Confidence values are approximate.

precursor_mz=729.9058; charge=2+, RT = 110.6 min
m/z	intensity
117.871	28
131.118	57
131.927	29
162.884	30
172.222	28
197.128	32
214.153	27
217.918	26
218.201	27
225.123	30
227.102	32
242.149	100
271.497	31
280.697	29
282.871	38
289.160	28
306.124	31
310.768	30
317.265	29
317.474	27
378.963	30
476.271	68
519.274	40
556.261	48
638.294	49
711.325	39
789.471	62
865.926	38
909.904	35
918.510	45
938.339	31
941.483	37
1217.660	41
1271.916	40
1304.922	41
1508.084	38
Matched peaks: 476.271 [y4], 789.471 [y7], 918.510 [y8], 1217.660 [y11], 242.149 [b2], 225.123 [b2-NH3], 214.153 [a2]
Possible sequences:
* LQEAVESLLSLEK (90%)
Chemical formula: C64H111N15O23
Calculated monoisotopic mass: 1457.7977 Da
Precursor error: -0.5 ppm
Bond coverage: 4 of 12
Order taken from the database: L1-Q2, E3-V5, S7-L9, S10-K13

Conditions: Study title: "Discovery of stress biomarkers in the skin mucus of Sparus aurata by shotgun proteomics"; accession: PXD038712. Taxonomy: Sparus aurata. The sample: material: skin mucus; treatment: hypoxia. Enzyme used for proteolysis: trypsin. The mass spectrometer was Q Exactive.